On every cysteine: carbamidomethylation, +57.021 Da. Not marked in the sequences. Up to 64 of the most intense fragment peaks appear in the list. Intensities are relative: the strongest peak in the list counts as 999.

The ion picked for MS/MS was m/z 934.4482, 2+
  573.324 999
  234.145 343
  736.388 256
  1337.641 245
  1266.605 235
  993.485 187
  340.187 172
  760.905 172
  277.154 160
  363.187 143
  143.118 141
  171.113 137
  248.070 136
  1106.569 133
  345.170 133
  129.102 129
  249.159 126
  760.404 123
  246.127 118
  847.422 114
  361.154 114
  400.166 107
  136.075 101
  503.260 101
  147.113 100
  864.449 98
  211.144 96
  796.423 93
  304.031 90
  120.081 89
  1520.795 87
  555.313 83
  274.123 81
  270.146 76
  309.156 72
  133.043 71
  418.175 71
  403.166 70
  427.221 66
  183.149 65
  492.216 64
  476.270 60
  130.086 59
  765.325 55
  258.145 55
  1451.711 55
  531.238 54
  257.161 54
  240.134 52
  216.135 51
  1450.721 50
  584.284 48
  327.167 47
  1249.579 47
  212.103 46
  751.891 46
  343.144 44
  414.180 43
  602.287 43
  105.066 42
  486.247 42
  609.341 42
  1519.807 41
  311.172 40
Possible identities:
  GLSCLACLEQYPLESK, 99%
Modifications: only the fixed ones; Theoretical neutral mass: 1866.8856 Da; Intensity explained: 71%; Backbone bonds with an ion: 14 of 15; Measured neutral mass: 1866.882 Da; Stretches of unproven order: G1-L2
Interpreted peaks:
- y1, 147.113
- y2, 234.145
- y3, 363.187
- y4, 476.270
- y5, 573.324
- y6, 736.388
- y7, 864.449
- y8, 993.485
- y9, 1106.569
- y10, 1266.605
- y11, 1337.641
- y12, 1450.721
- b2, 171.113
- b3, 258.145
- b4, 418.175
- y1-H2O, 129.102
- y1-NH3, 130.086
- y2-H2O, 216.135
- y5-H2O, 555.313
- y7-NH3, 847.422
- y10-NH3, 1249.579
- b3-H2O, 240.134
- b4-H2O, 400.166
- b6-H2O, 584.284
- a2, 143.118
- PL-CO internal, 183.149
- PL internal, 211.144
- CL-CO internal, 246.127
- SC internal, 248.070
- CL internal, 274.123
- PLE internal, 340.187
- LSC-H2O internal, 343.144
- LSC internal, 361.154
- CLE internal, 403.166
- PLES internal, 427.221
- Imm-C(cam), 133.043
- Imm-Y, 136.075

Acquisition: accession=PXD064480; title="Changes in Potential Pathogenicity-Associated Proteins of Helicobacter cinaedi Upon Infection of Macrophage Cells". The biological material was derived from Helicobacter cinaedi CCUG 18818 = ATCC BAA-847. Digestion: trypsin. Run on Q Exactive HF.